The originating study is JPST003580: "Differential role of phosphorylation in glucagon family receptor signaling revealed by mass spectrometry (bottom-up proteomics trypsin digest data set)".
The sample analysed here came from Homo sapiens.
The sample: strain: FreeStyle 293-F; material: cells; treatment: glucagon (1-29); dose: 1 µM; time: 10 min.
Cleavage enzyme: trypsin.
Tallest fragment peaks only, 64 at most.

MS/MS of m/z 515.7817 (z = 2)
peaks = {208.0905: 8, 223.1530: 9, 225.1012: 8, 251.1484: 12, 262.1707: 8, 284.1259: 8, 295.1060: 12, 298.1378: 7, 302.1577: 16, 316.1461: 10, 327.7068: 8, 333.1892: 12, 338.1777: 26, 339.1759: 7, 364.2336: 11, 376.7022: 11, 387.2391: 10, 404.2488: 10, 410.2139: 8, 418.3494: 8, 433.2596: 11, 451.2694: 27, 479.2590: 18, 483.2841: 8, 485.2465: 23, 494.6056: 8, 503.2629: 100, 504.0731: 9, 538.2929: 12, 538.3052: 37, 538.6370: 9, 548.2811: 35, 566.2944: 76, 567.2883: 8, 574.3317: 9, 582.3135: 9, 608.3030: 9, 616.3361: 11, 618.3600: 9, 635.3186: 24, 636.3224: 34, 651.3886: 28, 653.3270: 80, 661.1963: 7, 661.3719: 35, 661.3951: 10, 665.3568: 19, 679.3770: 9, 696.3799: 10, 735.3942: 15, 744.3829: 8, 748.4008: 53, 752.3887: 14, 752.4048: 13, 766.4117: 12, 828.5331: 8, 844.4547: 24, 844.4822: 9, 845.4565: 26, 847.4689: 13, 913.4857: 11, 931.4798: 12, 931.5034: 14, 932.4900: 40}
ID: VSDILHSIF (prob. 90%); or VSDILHSLF (prob. 10%)
Molecular formula: C48H75N11O14
Monoisotopic mass: 1029.5495 Da
Precursor error: -0.6 ppm
Matched intensity: 27%
Peptide ends: one end was not made by the enzyme
Order not fixed by the main ion series: D3-I4, I8-F9
Ions assigned (top candidate): y(4) at 503.26 | y(7) isotope at 845.46 | y(7) at 844.45 | y(4)-H2O at 485.25 | b(6) at 665.36 | internal DILH at 479.26 | b(7) at 752.39 | b(8)-H2O at 847.47 | b(6) 2+ at 333.19 | y(8) at 931.48 | y(8)-H2O at 913.49 | y(5) at 616.34 | b(7) 2+ at 376.70 | internal ILH at 364.23 | b(3)-H2O at 284.13